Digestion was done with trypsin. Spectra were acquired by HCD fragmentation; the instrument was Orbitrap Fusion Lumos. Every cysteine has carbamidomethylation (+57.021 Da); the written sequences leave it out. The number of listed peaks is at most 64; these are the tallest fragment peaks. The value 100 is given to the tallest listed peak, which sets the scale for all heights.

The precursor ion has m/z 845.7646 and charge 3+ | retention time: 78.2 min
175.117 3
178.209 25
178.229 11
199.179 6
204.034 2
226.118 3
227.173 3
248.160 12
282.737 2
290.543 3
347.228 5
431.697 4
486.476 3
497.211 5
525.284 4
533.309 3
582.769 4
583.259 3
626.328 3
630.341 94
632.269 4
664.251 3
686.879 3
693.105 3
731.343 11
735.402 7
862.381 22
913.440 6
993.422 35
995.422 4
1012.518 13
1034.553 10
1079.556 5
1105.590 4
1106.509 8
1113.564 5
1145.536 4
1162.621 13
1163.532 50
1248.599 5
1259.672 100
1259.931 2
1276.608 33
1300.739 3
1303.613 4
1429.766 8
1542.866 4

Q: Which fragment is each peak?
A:
1259.672 y11
630.341 y11^2
1163.532 b10
993.422 b8
1276.608 b11
862.381 b7
1162.621 y10
248.160 y2
731.343 b6
1034.553 y8
1429.766 y13
1106.509 b9
735.402 y6
347.228 y3
497.211 b8^2
431.697 b7^2
632.269 b5
1145.536 b10-H2O
1105.590 y9
1542.866 y14
533.309 y4
686.879 y12^2
626.328 PGAGK(+114.04)T internal
226.118 b2-H2O

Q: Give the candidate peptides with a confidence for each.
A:
  KDCEVVMMIGLPGAGK(+114.04)TTWVTK	very strong, 99%